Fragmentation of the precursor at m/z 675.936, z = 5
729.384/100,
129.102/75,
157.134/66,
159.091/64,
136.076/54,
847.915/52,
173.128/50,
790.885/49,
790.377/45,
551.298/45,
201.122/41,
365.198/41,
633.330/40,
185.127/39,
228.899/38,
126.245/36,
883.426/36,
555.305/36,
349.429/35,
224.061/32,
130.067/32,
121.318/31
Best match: ALEMKPLETQENQVANWEYATTVPVKDDR
ID confidence: 0.60
Precursor neutral mass: 3374.644 Da
Annotated peaks:
729.384/100 (y6),
129.102/75 (unknown),
157.134/66 (a2),
159.091/64 (immonium W),
136.076/54 (immonium Y),
847.915/52 (unknown),
173.128/50 (TV-CO internal),
790.885/49 (y13^2 isotope),
790.377/45 (y13^2),
551.298/45 (y10^2),
201.122/41 (TV internal),
365.198/41 (y6^2),
633.330/40 (unknown),
185.127/39 (b2),
228.899/38 (unknown),
126.245/36 (unknown),
883.426/36 (unknown),
555.305/36 (b5-H2O),
349.429/35 (unknown),
224.061/32 (unknown),
130.067/32 (unknown),
121.318/31 (unknown)

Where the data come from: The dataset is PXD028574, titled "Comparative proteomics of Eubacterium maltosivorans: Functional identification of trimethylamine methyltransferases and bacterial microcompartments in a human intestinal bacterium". Sampled organism(s): Eubacterium maltosivorans. Experimental condition: material: cells; medium: basal medium with 2.5 g/L peptone and 2.5 g/L yeast extract; time: late exponential phase. The peptides result from digestion with trypsin. Instrument = Orbitrap Exploris 480; fragmentation = HCD.